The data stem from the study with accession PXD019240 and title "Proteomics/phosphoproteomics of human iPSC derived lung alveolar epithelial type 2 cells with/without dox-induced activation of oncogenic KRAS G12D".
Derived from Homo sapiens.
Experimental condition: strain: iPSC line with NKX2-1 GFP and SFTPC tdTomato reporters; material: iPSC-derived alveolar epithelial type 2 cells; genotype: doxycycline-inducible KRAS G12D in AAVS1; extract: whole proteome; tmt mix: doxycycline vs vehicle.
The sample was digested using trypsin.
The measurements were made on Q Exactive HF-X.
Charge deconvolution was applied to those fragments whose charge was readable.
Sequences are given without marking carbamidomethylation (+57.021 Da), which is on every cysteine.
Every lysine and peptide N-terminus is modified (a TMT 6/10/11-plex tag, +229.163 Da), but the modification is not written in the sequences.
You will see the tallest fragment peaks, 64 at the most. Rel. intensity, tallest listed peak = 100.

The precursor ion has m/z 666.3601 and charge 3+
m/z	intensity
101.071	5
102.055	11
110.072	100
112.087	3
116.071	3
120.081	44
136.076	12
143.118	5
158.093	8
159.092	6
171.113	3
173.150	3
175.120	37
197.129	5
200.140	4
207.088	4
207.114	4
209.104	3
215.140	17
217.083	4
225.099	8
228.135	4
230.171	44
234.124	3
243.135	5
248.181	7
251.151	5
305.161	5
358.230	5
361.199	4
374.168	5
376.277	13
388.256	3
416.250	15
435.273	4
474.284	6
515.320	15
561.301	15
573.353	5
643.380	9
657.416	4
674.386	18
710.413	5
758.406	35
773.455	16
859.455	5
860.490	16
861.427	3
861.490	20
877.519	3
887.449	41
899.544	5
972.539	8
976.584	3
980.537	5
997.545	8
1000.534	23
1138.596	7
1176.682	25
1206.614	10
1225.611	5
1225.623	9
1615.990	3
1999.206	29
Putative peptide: WVQDELHSVLGLSER
How sure: 0.99
Competing matches: n/a
PTMs: only the fixed ones
Formula: C86[13C]4H142N23[15N]O27
Matched intensity: 67%
Bond coverage: 11 of 14
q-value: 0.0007
Protein's organism: Homo sapiens
Residues the ladder does not order: G11-E14
Peak identities:
imm(Q)	101.071
imm(E)	102.055
imm(H)	110.072
imm(R-NH3)	112.087
internal LG-CO	143.118
y1-NH3	158.093
imm(W)	159.092
internal LG	171.113
y1	175.120
internal VQ-CO	200.140
internal HS-H2O	207.088
internal EL-CO	215.140
internal SE	217.083
internal HS	225.099
internal VQ	228.135
whole tag	230.171
internal EL	243.135
internal LH	251.151
y3-NH3	374.168
a1	388.256
b1	416.250
b2	515.320
y5	561.301
b3	643.380
y6	674.386
b4	758.406
y7	773.455
a5	859.455
y8	860.490
b5	887.449
a6	972.539
y9	997.545
b6	1000.534
b8-H2O	1206.614